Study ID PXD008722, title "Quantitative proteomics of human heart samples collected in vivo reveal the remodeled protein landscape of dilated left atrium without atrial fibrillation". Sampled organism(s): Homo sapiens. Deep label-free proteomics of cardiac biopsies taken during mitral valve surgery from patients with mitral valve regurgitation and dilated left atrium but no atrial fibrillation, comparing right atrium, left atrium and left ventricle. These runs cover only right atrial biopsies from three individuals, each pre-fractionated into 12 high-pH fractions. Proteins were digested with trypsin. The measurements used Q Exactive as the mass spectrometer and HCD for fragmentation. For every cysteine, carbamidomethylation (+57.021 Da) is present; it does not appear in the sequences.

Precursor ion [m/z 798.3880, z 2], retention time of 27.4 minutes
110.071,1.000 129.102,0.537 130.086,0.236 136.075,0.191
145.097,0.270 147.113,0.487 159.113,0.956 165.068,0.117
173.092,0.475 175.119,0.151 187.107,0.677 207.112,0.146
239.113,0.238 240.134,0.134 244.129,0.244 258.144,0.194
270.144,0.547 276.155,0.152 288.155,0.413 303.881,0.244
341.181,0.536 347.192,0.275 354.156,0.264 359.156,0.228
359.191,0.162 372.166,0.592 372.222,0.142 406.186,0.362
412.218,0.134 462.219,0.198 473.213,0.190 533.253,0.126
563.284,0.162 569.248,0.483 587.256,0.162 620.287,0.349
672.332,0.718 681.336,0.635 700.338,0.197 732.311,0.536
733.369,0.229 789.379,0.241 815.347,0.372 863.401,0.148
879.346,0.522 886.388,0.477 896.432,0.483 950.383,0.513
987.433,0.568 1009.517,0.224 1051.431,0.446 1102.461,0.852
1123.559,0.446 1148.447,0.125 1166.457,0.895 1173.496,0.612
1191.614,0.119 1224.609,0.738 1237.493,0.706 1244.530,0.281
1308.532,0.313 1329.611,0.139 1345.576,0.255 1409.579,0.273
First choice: AYHTNLYLSADAEK (prob. 99%)
PTMs: none
Molecular formula: C71H106N18O24
Calculated mass: 1594.7627 Da
Mass error: -0.8 ppm
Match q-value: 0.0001
Protein: Cytosolic 5'-nucleotidase 1A (NT5C1A, Q9BXI3)
Position in protein: 165-178
Neutral mass: 1594.761 Da
Residues whose order the peaks leave open: A1-Y2
Explained peaks:
147.113 y1+
276.155 y2+
347.192 y3+
462.219 y4+
533.253 y5+
620.287 y6+
733.369 y7+
896.432 y8+
1009.517 y9+
1123.559 y10+
1224.609 y11+
681.336 y12++
372.166 b3+
473.213 b4+
587.256 b5+
700.338 b6+
863.401 b7+
129.102 y1-H2O+
130.086 y1-NH3+
258.144 y2-H2O+
672.332 y12-H2O++
354.156 b3-H2O+
569.248 b5-H2O+
207.112 a2+
789.379 prec-H2O++
110.071 imm H
136.075 imm Y